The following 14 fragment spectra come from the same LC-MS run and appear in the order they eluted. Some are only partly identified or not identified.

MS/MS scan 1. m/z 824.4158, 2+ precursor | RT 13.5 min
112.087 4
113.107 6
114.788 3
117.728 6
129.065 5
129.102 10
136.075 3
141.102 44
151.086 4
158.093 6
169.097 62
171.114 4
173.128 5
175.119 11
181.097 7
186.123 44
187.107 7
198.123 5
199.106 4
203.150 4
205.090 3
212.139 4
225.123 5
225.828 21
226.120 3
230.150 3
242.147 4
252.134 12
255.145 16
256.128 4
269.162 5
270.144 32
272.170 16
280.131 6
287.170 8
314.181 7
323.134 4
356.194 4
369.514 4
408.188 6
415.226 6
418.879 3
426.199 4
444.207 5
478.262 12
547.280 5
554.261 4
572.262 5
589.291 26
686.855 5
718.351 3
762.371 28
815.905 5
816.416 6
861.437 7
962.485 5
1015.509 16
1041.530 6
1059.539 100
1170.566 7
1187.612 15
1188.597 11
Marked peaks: 175.119 [y1]; 272.170 [y2]; 547.280 [y5]; 762.371 [y8]; 861.437 [y9]; 962.485 [y10]; 1059.539 [y11]; 686.855 [y13^2]; 589.291 [b5]; 158.093 [y1-NH3]; 255.145 [y2-NH3]; 356.194 [y3-NH3]; 1041.530 [y11-H2O]; 444.207 [b4-NH3]; 572.262 [b5-NH3]; 1170.566 [b12-H2O]; 815.905 [p-NH3^2]; 171.114 [internal PT-CO]; 181.097 [internal PT-H2O]; 198.123 [internal QP-CO]; 199.106 [internal PT]; 226.120 [internal QP]; 287.170 [internal TK[Carbamidomethyl]]; 314.181 [internal K[Carbamidomethyl]Q]; 415.226 [internal TK[Carbamidomethyl]Q]; 112.087 [immonium R-NH3]
Top hit: SSTK[Carbamidomethyl]QPTVGGTSSTPR
Confidence: 70%
Other contenders: [Carbamidomethyl]-SSTKQPTVGGTSSTPR 5%; none of these 25%
Positional isomers that this scan does not fully resolve.
Neutral mass: 1646.817 Da

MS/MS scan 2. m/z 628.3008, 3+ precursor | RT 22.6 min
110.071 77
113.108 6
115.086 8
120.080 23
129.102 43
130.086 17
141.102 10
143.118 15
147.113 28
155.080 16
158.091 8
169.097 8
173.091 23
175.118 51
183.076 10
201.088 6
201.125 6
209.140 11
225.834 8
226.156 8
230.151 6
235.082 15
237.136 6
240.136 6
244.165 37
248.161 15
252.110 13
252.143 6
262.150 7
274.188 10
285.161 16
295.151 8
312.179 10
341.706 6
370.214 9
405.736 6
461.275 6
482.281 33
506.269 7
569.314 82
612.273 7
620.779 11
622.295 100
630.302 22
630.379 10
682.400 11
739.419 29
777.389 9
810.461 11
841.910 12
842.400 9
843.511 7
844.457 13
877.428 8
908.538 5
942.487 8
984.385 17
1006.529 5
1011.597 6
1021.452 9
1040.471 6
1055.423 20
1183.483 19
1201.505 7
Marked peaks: 175.118 [y1]; 312.179 [y2]; 482.281 [y4]; 569.314 [y5]; 285.161 [y5^2]; 682.400 [y6]; 341.706 [y6^2]; 739.419 [y7]; 370.214 [y7^2]; 810.461 [y8]; 405.736 [y8^2]; 777.389 [y16^2]; 841.910 [y17^2]; 877.428 [y18^2]; 201.088 [b2]; 1201.505 [b13]; 158.091 [y1-NH3]; 295.151 [y2-NH3]; 183.076 [b2-H2O]; 984.385 [b10-H2O]; 1055.423 [b11-H2O]; 1183.483 [b13-H2O]; 173.091 [a2]; 622.295 [p-H2O^3]; 201.125 [internal LS]; 110.071 [immonium H]
Top hit: EAEKSED[Dehydrated]SSGAAGLSGLHR
Confidence: 20%
Other contenders: EAEKS[Dehydrated]EDSSGAAGLSGLHR 20%; EAEKSEDS[Dehydrated]SGAAGLSGLHR 15%; EAEKSEDSS[Dehydrated]GAAGLSGLHR 15%; none of these 30%
Positional isomers that this scan does not fully resolve.
Neutral mass: 1881.881 Da

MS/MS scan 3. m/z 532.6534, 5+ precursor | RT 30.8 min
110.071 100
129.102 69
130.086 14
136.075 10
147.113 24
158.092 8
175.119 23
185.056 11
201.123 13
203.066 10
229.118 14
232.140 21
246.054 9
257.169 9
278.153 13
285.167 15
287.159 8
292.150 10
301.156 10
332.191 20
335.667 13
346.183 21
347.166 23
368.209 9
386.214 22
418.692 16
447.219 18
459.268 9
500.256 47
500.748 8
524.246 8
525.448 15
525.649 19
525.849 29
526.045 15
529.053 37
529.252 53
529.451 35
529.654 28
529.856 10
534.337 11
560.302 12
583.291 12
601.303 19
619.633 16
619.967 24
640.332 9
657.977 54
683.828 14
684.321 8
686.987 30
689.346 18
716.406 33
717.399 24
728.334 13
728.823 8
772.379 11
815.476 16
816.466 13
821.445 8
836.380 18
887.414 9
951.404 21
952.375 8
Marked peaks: 175.119 [y1]; 232.140 [y2]; 346.183 [y3]; 459.268 [y4]; 716.406 [y7]; 815.476 [y8]; 619.633 [y17^3]; 657.977 [y18^3]; 686.987 [y19^3]; 285.167 [b3]; 386.214 [b4]; 500.256 [b5]; 601.303 [b6]; 301.156 [b6^2]; 158.092 [y1-NH3]; 583.291 [b6-H2O]; 292.150 [b6-H2O^2]; 335.667 [b7-H2O^2]; 257.169 [a3]; 529.053 [p-H2O^5]; 529.252 [p-NH3^5]; 185.056 [internal SN[Deamidated]-H2O]; 201.123 [internal SL]; 203.066 [internal SN[Deamidated]]; 110.071 [immonium H]; 529.451 [p-NH3^5 M+1]; 529.654 [p-NH3^5 M+2]; 529.856 [p-NH3^5 M+3]; 619.967 [y17^3 M+1]
Top hit: RGATNTSN[Deamidated]GDTKENEMHVGSLLNGR
Confidence: 70%
Other contenders: RGATNTSNGDTKEN[Deamidated]EMHVGSLLNGR 10%; none of these 20%
Positional isomers that this scan does not fully resolve.
Neutral mass: 2658.231 Da

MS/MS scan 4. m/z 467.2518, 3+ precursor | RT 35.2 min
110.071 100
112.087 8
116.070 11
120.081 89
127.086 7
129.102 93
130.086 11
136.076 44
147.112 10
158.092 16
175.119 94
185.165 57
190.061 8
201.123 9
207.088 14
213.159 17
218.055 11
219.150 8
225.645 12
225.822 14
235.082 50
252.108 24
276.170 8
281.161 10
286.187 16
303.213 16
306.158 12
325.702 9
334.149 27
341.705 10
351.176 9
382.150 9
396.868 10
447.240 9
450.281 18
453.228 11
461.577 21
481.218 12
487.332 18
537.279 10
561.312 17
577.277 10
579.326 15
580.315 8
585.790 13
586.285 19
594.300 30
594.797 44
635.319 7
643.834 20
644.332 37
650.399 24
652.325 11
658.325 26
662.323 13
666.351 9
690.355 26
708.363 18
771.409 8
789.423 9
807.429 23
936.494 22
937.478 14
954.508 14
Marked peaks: no ion series assigned
Top hit: none found
Neutral mass: 1398.734 Da

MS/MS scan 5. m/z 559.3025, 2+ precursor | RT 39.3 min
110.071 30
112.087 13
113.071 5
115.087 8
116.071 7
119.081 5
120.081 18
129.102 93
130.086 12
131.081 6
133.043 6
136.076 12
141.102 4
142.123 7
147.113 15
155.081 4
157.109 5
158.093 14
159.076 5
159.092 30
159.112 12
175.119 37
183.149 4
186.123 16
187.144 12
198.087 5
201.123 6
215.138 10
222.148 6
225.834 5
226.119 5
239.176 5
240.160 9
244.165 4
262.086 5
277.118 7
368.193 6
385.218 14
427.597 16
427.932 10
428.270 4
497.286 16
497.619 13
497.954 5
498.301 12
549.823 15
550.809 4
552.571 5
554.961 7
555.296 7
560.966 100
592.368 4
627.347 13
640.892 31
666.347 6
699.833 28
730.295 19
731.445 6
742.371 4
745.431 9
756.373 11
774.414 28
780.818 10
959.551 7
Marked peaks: 175.119 [y1]; 385.218 [y3]; 498.301 [y4]; 627.347 [y5]; 774.414 [y6]; 159.076 [b2]; 157.109 [y1-H2O]; 158.093 [y1-NH3]; 368.193 [y3-NH3]; 198.087 [b3-H2O]; 131.081 [a2]; 112.087 [immonium R-NH3]; 120.081 [immonium F]
Top hit: ASGKFELLD[Dehydrated]R
Confidence: 90%
Other contenders: none found
Intensity explained: 21%; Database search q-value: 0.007; Neutral mass: 1116.590 Da; Order not shown by the fragments: A1-S2, G3-K4, L8-D9

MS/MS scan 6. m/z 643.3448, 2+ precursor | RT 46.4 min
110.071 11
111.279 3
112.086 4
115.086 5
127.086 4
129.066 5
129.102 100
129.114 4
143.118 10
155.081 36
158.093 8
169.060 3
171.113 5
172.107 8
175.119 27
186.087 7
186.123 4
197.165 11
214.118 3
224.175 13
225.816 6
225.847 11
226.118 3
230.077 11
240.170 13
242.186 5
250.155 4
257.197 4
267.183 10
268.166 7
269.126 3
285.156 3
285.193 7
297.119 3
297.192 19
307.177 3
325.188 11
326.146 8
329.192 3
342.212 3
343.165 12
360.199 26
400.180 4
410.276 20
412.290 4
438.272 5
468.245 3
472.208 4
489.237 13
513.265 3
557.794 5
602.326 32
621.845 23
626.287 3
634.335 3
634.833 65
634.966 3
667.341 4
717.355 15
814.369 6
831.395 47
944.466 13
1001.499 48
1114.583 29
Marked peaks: 175.119 [y1]; 360.199 [y3]; 489.237 [y4]; 602.326 [y5]; 717.355 [y6]; 831.395 [y7]; 944.466 [y8]; 1001.499 [y9]; 1114.583 [y10]; 557.794 [y10^2]; 172.107 [b1]; 285.193 [b2]; 342.212 [b3]; 158.093 [y1-NH3]; 472.208 [y4-NH3]; 814.369 [y7-NH3]; 267.183 [b2-H2O]; 268.166 [b2-NH3]; 325.188 [b3-NH3]; 438.272 [b4-NH3]; 667.341 [b6-NH3]; 257.197 [a2]; 634.335 [p-H2O^2]; 634.833 [p-NH3^2]; 143.118 [internal LG-CO]; 171.113 [internal LG]; 186.087 [internal GQ]; 230.077 [internal ND]; 285.156 [internal GIN]; 400.180 [internal GIND]; 112.086 [immonium R-NH3]; 129.114 [immonium R]
Top hit: [Carbamyl]-KLGINDIEGQR
Confidence: 85%
Other contenders: none of these 15%
Intensity explained: 56%; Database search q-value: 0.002; Protein: AT-rich interactive domain-containing protein 2 (ARID2, Q68CP9); Neutral mass: 1284.675 Da; Order not shown by the fragments: G9-Q10

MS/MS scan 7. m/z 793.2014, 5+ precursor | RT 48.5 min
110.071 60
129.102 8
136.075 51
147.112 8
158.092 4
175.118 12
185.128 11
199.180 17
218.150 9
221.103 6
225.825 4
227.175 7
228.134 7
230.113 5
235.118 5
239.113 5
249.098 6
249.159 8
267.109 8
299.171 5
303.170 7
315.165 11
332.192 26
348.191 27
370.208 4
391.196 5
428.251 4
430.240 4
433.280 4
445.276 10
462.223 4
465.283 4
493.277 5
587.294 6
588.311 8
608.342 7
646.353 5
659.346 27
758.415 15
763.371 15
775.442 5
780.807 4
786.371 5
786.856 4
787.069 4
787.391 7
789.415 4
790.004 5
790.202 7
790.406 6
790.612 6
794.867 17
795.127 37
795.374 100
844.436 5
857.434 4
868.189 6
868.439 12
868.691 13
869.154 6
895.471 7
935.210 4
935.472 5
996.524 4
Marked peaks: no ion series assigned
Top hit: unknown
Neutral mass: 3960.971 Da

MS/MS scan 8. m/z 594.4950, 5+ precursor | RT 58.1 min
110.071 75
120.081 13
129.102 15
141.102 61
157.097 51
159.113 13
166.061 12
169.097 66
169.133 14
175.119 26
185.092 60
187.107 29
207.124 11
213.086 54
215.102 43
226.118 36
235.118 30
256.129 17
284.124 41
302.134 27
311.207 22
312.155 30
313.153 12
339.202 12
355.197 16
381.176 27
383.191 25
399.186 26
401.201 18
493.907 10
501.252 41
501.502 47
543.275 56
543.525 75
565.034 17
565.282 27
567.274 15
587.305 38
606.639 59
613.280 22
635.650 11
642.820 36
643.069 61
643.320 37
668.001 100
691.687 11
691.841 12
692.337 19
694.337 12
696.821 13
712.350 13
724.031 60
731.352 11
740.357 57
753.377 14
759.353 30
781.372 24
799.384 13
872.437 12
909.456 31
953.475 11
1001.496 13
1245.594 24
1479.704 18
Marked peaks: 175.119 [y1]; 587.305 [y4]; 759.353 [y6]; 872.437 [y7]; 1245.594 [y11]; 1479.704 [y13]; 740.357 [y13^2]; 493.907 [y13^3]; 909.456 [y17^2]; 606.639 [y17^3]; 635.650 [y18^3]; 1001.496 [y19^2]; 668.001 [y19^3]; 724.031 [y21^3]; 215.102 [b2]; 302.134 [b3]; 401.201 [b4]; 613.280 [b6]; 712.350 [b7]; 799.384 [b8]; 731.352 [y13-H2O^2]; 284.124 [b3-H2O]; 383.191 [b4-H2O]; 694.337 [b7-H2O]; 781.372 [b8-H2O]; 187.107 [a2]; 141.102 [internal PA-CO]; 157.097 [internal SP-CO]; 169.097 [internal PA]; 185.092 [internal SP]; 207.124 [internal PH-CO]; 213.086 [internal PD]; 226.118 [internal PAG]; 235.118 [internal PH]; 256.129 [internal SPA]; 312.155 [internal VPD]; 313.153 [internal SPAG]; 339.202 [internal PAGI]; 355.197 [internal VSPA]; 399.186 [internal DSVP]; 567.274 [internal PDVSPA]; 110.071 [immonium H]; 120.081 [immonium F]
Top hit: VDSVPDVSPAPSPAGIPHGSQTIGN[Deamidated]HFQR
Confidence: 98%
Other contenders: none found
Intensity explained: 70%; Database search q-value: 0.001; Protein: AT-rich interactive domain-containing protein 2 (ARID2, Q68CP9); Neutral mass: 2967.439 Da; Order not shown by the fragments: V1-D2, P5-D6, P9-A10, P13-I16, P17-H18, G19-T22, G24-N25, H26-Q28

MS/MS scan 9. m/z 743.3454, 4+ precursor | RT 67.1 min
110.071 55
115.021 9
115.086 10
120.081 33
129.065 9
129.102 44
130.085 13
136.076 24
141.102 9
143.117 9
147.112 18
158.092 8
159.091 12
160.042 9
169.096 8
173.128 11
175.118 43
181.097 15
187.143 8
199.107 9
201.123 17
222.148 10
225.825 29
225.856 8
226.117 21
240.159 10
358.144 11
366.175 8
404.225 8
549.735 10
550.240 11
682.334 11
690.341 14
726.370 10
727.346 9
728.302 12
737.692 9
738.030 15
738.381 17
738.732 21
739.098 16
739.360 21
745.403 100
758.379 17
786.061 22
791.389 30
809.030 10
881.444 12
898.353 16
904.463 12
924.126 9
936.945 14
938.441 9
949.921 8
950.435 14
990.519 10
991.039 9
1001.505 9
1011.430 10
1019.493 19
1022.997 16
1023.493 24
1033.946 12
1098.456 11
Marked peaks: 147.112 [y1]; 690.341 [y6]; 791.389 [y7]; 904.463 [y8]; 1019.493 [y9]; 758.379 [y14^2]; 936.945 [y17^2]; 129.102 [y1-H2O]; 130.085 [y1-NH3]; 201.123 [y2-NH3]; 1001.505 [y9-H2O]; 110.071 [immonium H]
Top hit: TSNHVGN[Deamidated]GEISPMEPQGTLDITQQDTAK isolated at M+1
Confidence: 70%
Other contenders: TSN[Deamidated]HVGNGEISPMEPQGTLDITQQDTAK isolated at M+1 15%
Protein: AT-rich interactive domain-containing protein 2 (ARID2, Q68CP9); Neutral mass: 2969.352 Da (M+1 peak)

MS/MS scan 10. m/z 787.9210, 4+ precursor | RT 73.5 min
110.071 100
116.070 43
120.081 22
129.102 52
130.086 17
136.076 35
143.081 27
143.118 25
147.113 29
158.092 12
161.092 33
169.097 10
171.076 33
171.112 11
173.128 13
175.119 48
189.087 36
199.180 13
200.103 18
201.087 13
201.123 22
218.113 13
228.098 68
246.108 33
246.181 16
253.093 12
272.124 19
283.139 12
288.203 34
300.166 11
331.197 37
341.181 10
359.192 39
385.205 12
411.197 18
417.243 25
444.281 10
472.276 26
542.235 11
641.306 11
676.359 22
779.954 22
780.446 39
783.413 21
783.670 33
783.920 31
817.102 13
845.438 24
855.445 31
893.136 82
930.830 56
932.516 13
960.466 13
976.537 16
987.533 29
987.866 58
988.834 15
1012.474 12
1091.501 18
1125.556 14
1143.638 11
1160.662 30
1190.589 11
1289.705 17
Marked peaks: 147.113 [y1]; 246.181 [y2]; 817.102 [y23^3]; 855.445 [y24^3]; 893.136 [y25^3]; 930.830 [y26^3]; 987.533 [y28^3]; 189.087 [b2]; 246.108 [b3]; 359.192 [b4]; 472.276 [b5]; 129.102 [y1-H2O]; 130.086 [y1-NH3]; 171.076 [b2-H2O]; 228.098 [b3-H2O]; 341.181 [b4-H2O]; 161.092 [a2]; 218.113 [a3]; 331.197 [a4]; 444.281 [a5]; 783.413 [p-H2O^4]; 783.670 [p-NH3^4]; 143.118 [internal GL-CO]; 171.112 [internal GL]; 411.197 [internal ATHT]; 110.071 [immonium H]; 136.076 [immonium Y]; 783.920 [p-NH3^4 M+1]; 987.866 [y28^3 M+1]
Top hit: STGLILDSGATHTTAIPVH[Carbamidomethyl]DGYVLQQGIVK
Confidence: 15%
Other contenders: STGLILDSGATH[Carbamidomethyl]TTAIPVHDGYVLQQGIVK 15%; none of these 70%
Positional isomers that this scan does not fully resolve.
Neutral mass: 3147.655 Da

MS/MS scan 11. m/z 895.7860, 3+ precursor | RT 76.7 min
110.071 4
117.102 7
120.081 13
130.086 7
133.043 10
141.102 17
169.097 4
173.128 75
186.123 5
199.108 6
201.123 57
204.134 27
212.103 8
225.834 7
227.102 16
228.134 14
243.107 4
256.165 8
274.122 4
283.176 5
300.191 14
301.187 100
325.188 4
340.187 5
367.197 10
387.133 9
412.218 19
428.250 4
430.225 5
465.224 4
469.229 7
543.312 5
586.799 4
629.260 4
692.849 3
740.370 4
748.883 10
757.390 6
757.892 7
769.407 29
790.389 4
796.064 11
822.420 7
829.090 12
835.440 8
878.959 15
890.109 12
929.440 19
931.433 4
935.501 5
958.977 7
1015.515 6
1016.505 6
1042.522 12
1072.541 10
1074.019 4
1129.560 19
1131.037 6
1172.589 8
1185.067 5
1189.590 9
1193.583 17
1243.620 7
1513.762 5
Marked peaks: no ion series assigned
Top hit: no reliable match
Neutral mass: 2684.336 Da

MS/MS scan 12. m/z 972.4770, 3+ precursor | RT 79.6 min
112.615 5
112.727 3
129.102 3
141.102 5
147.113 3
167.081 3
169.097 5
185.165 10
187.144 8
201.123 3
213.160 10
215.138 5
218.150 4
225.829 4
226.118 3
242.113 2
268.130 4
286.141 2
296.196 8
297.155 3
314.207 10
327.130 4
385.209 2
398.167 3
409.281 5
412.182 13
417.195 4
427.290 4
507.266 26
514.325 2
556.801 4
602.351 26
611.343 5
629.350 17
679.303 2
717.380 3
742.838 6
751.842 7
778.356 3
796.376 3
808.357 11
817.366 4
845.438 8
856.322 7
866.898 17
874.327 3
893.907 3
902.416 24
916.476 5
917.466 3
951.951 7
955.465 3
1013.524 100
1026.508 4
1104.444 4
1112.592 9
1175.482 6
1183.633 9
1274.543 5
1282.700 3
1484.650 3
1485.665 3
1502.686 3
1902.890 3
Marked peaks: 147.113 [y1]; 218.150 [y2]; 602.351 [y6]; 717.380 [y7]; 845.438 [y9]; 916.476 [y10]; 1013.524 [y11]; 507.266 [y11^2]; 1112.592 [y12]; 556.801 [y12^2]; 1183.633 [y13]; 1282.700 [y14]; 213.160 [b2]; 314.207 [b3]; 427.290 [b4]; 514.325 [b5]; 629.350 [b6]; 955.465 [b9]; 1026.508 [b10]; 1502.686 [b15]; 1902.890 [b19]; 129.102 [y1-H2O]; 201.123 [y2-NH3]; 296.196 [b3-H2O]; 409.281 [b4-H2O]; 611.343 [b6-H2O]; 185.165 [a2]; 141.102 [internal PA-CO]; 169.097 [internal PA]; 187.144 [internal TI-CO]; 215.138 [internal TI]; 226.118 [internal PAG]; 268.130 [internal PST-H2O]; 286.141 [internal PST]; 297.155 [internal PAGA]; 327.130 [internal DPN]; 385.209 [internal PSTV]; 398.167 [internal PNN[Deamidated]A]; 412.182 [internal PAGAD]; 417.195 [internal TISD]
Top hit: IVTISDPNN[Deamidated]AGC[Carbamidomethyl]SATMVAVPAGADPSTVAK
Confidence: 50%
Other contenders: IVTISDPN[Deamidated]NAGC[Carbamidomethyl]SATMVAVPAGADPSTVAK 45%
Positional isomers that this scan does not fully resolve.
Protein: AT-rich interactive domain-containing protein 2 (ARID2, Q68CP9); Neutral mass: 2914.409 Da

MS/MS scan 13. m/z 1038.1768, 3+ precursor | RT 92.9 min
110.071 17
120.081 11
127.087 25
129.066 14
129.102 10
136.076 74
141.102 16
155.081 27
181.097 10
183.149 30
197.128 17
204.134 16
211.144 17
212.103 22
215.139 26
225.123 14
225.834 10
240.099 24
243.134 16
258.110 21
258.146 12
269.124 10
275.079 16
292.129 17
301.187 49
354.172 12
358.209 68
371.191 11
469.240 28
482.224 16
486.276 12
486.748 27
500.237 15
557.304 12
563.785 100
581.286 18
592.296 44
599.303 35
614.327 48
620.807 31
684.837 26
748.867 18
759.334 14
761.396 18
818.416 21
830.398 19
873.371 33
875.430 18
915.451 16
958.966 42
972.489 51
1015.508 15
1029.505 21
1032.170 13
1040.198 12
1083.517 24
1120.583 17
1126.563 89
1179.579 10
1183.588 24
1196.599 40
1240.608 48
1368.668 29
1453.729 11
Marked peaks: no ion series assigned
Top hit: unknown
Neutral mass: 3111.509 Da

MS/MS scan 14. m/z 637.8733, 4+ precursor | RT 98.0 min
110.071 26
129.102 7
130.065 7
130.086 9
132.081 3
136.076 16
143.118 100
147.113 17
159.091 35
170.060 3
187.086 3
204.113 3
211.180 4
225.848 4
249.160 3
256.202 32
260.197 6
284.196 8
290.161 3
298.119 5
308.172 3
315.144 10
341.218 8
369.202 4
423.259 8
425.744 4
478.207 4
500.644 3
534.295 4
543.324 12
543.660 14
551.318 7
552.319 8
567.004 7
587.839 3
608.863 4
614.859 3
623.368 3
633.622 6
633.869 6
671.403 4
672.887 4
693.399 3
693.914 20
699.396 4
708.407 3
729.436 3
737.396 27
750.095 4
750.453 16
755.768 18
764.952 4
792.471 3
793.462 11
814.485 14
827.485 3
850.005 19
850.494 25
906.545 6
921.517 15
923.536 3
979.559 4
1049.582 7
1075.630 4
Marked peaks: 147.113 [y1]; 260.197 [y2]; 423.259 [y3]; 551.318 [y4]; 737.396 [y5]; 369.202 [y5^2]; 425.744 [y6^2]; 1049.582 [y8]; 979.559 [y16^2]; 755.768 [y19^3]; 793.462 [y20^3]; 284.196 [b2]; 341.218 [b3]; 921.517 [b8]; 587.839 [b10^2]; 693.914 [b12^2]; 750.453 [b13^2]; 500.644 [b13^3]; 814.485 [b14^2]; 543.324 [b14^3]; 850.005 [b15^2]; 567.004 [b15^3]; 906.545 [b16^2]; 129.102 [y1-H2O]; 130.086 [y1-NH3]; 534.295 [y4-NH3]; 143.118 [a1]; 256.202 [a2]; 633.622 [p-NH3^4]; 308.172 [internal GIH]; 315.144 [internal WQ]; 478.207 [internal WQY]; 110.071 [immonium H]; 136.076 [immonium Y]; 159.091 [immonium W]; 543.660 [b14^3 M+1]; 633.869 [p-NH3^4 M+1]
Top hit: [Carbamidomethyl]-LLGIHTQTRPVIIQALWQYIK
Confidence: 85%
Other contenders: none of these 15%
Intensity explained: 81%; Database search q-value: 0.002; Protein: SWI/SNF-related matrix-associated actin-dependent regulator of chromatin subfamily D member 1 (SMARCD1, Q96GM5); Neutral mass: 2547.464 Da; Order not shown by the fragments: I4-H5, T6-T8, R9-P10, V11-I12

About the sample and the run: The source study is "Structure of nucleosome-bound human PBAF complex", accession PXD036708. Sample species: Homo sapiens. Digestion protease: trypsin. Fragmentation: HCD; instrument: Q Exactive.